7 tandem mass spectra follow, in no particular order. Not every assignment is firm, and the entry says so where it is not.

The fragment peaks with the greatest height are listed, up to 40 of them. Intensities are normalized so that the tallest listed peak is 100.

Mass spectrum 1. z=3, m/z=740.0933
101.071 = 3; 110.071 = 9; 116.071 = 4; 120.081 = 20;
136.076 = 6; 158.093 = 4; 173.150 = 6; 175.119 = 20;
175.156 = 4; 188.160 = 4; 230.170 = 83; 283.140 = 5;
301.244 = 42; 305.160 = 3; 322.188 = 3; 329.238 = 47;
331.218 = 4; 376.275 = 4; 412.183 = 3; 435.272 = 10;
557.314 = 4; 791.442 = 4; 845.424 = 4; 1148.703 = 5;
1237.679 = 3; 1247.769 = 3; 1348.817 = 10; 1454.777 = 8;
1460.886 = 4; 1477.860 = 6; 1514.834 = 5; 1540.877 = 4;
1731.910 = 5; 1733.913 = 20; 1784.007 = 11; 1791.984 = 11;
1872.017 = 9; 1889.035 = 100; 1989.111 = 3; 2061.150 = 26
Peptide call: (tmt)-VPGQEETVK(tmt)NLEIFR selected as M+1
P(correct): 0.99
Monoisotopic mass: 2216.2571 Da | Protein match: Ubiquitin carboxyl-terminal hydrolase 9X (USP9X, Q93008) | Residues: 321-335 | Taxon: Homo sapiens
Assigned peaks: Q immonium (101.071), F immonium (120.081), y1-17 (158.093), y1 (175.119), tag ion (230.170), int PGQ (283.140), a1 (301.244), y2-17 (305.160), y2 (322.188), b1 (329.238), int PGQE (412.183), y3 (435.272), y6 (791.442), y7 (1148.703), y8 (1247.769), y9 (1348.817), y10 (1477.860), b10 (1540.877), y13 (1791.984), y14-17 (1872.017), y14 (1889.035)

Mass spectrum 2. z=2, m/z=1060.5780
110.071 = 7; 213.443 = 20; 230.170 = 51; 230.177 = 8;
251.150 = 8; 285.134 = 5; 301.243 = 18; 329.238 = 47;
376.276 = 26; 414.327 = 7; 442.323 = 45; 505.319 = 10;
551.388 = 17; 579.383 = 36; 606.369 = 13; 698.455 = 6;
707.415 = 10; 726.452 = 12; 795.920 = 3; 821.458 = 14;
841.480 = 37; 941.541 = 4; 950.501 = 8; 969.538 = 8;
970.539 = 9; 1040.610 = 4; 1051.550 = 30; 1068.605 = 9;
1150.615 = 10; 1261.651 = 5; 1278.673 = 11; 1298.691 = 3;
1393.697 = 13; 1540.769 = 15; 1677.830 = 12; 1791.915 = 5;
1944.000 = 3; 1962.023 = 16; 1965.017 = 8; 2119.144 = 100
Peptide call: (tmt)-VLHFDQVTENTTEK(tmt) selected as M+1
P(correct): 0.99
Monoisotopic mass: 2118.1363 Da | Protein match: Serpin B4 (SERPINB4, P48594) | Residues: 56-69 | Taxon: Homo sapiens
Assigned peaks: H immonium (110.071), tag ion (230.170), int LH (251.150), int HF (285.134), a1 (301.243), b1 (329.238), y1 (376.276), a2 (414.327), b2 (442.323), y2 (505.319), a3 (551.388), b3 (579.383), y3 (606.369), a4 (698.455), y4 (707.415), b4 (726.452), y5 (821.458), b5 (841.480), a6 (941.541), y6 (950.501), b6 (969.538), b6 M+1 (970.539), a7 (1040.610), y7 (1051.550), b7 (1068.605), y8 (1150.615), y9-17 (1261.651), y9 (1278.673), b9 (1298.691), y10 (1393.697), y11 (1540.769), y12 (1677.830), precursor (2119.144)

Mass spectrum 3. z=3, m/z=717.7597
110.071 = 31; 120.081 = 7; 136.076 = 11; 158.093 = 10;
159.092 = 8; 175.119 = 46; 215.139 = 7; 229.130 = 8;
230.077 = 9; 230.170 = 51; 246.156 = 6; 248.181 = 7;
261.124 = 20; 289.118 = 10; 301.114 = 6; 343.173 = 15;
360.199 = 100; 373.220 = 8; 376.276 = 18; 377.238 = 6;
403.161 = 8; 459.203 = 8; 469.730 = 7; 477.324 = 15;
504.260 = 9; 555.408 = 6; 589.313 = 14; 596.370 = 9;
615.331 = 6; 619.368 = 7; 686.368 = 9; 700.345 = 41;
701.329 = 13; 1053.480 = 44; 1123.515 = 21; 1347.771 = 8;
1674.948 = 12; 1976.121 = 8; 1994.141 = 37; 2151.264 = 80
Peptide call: (tmt)-FLEQQN(deam)K(tmt)VLDTK(tmt)
P(correct): 0.35
Runners-up: (tmt)-FLEQQ(deam)NK(tmt)VLDTK(tmt) (prob. 0.10); (tmt)-FLEQ(deam)QNK(tmt)VLDTK(tmt) (prob. 0.10); another sequence or form (prob. 0.45)
Assigned peaks for the leading candidate: F immonium (120.081), tag ion (230.170), y1 (376.276), b1 (377.238), y2 (477.324), b3 (619.368), b7 (1347.771), b10 (1674.948), precursor (2151.264)

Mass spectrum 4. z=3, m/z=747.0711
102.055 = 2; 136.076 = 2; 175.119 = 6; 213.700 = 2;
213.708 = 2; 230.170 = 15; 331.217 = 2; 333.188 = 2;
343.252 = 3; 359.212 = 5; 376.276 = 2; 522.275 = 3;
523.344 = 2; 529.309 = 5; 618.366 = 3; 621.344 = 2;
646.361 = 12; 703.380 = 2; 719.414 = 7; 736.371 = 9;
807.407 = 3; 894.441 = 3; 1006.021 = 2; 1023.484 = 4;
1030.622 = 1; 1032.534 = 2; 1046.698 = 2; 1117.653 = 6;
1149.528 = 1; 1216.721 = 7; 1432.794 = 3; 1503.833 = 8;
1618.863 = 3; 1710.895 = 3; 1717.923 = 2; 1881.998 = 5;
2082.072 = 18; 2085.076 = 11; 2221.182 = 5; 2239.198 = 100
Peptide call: (tmt)-EYVN(deam)ASEVSSGK(tmt)PVSAR
P(correct): 0.99
Monoisotopic mass: 2238.1898 Da | Protein match: Zinc finger protein 185 (ZNF185, O15231) | Residues: 580-596 | Taxon: Homo sapiens
Assigned peaks: E immonium (102.055), Y immonium (136.076), y1 (175.119), tag ion (230.170), a1 (331.217), y3 (333.188), b1 (359.212), b2 (522.275), y5 (529.309), b3 (621.344), b4 (736.371), b5 (807.407), b6 (894.441), b7 (1023.484), y8 (1030.622), y9 (1117.653), y10 (1216.721), y12 (1432.794), y13 (1503.833), y14 (1618.863), b12 (1710.895), y15 (1717.923), precursor (2239.198)

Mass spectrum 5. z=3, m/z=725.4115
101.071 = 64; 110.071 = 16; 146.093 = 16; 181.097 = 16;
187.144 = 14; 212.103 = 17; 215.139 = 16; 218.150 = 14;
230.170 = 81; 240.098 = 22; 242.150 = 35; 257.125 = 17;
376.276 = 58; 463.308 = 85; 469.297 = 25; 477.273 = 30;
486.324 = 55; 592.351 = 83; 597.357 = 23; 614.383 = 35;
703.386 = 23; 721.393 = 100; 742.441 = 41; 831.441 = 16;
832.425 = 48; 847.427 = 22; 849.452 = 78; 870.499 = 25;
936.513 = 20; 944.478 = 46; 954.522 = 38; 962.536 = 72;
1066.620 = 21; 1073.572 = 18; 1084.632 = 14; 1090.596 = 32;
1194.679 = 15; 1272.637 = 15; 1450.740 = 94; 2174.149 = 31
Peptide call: QK(tmt)QQQTLQLQEESK(tmt)
P(correct): 0.99
Monoisotopic mass: 2173.2108 Da | Protein match: Envoplakin (EVPL, Q92817) | Residues: 1605-1618 | Taxon: Homo sapiens
Assigned peaks: a1 (101.071), int TL-28 (187.144), int TL (215.139), tag ion (230.170), int LQ (242.150), int QQ (257.125), y1 (376.276), y2 (463.308), b2-17 (469.297), b6-18^2 (477.273), b2 (486.324), y3 (592.351), b3-17 (597.357), b3 (614.383), y4-18 (703.386), y4 (721.393), b4 (742.441), y5-18 (831.441), y5-17 (832.425), y5 (849.452), b5 (870.499), b6-17 (954.522), y6 (962.536), b7-18 (1066.620), y7-17 (1073.572), b7 (1084.632), y7 (1090.596), b8-18 (1194.679)

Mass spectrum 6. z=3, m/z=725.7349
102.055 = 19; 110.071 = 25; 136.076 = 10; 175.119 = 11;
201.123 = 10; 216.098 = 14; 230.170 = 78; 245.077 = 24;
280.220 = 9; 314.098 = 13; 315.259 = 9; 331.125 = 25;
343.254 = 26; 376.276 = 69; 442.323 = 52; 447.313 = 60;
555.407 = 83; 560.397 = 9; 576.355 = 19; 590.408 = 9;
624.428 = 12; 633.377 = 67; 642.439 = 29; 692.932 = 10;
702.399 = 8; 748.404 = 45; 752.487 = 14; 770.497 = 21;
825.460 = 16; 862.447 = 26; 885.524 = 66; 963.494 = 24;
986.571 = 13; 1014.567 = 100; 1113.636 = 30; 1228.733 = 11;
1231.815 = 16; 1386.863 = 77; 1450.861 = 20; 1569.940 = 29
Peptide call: (tmt)-IVISQDEVVTNN(deam)GEAK(tmt)
P(correct): 0.99
Monoisotopic mass: 2174.1836 Da | Protein match: Mucin-6 (MUC6, Q6W4X9) | Residues: 463-478 | Taxon: Homo sapiens
Assigned peaks: E immonium (102.055), int IS (201.123), int SQ (216.098), tag ion (230.170), int DE (245.077), a1 (315.259), int SQD (331.125), b1 (343.254), y1 (376.276), b2 (442.323), y2 (447.313), b3 (555.407), y3 (576.355), b4-18 (624.428), y4 (633.377), b4 (642.439), y5 (748.404), b5-18 (752.487), b5 (770.497), y6 (862.447), b6 (885.524), y7 (963.494), a7 (986.571), b7 (1014.567), b8 (1113.636)

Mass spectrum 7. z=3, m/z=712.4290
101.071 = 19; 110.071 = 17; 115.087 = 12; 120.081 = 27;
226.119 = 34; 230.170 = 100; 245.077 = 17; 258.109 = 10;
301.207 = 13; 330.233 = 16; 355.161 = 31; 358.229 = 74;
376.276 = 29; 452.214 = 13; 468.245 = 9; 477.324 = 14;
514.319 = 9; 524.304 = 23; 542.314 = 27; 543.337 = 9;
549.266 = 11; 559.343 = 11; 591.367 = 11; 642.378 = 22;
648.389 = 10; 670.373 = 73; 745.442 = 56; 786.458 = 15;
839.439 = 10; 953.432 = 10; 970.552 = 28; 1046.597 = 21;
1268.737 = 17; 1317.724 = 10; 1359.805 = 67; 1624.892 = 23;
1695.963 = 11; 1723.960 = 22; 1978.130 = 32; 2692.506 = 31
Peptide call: (tmt)-AQMAEK(tmt)EAILQSK(tmt) selected as M+1
P(correct): 0.35
Runners-up: (tmt)-AFISSSILSK(tmt)HEK(tmt) selected as M+1 (prob. 0.10); another sequence or form (prob. 0.55)
Assigned peaks for the leading candidate: Q immonium (101.071), tag ion (230.170), b1 (301.207), y1 (376.276), y3 (591.367), b8 (1317.724)

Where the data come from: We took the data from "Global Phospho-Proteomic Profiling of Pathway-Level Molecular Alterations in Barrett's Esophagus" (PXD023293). The biological material was derived from Homo sapiens. Digestion of the proteins employed trypsin. Mass spectrometer: Q Exactive HF-X. Note that fragments of known charge are reported as if singly charged.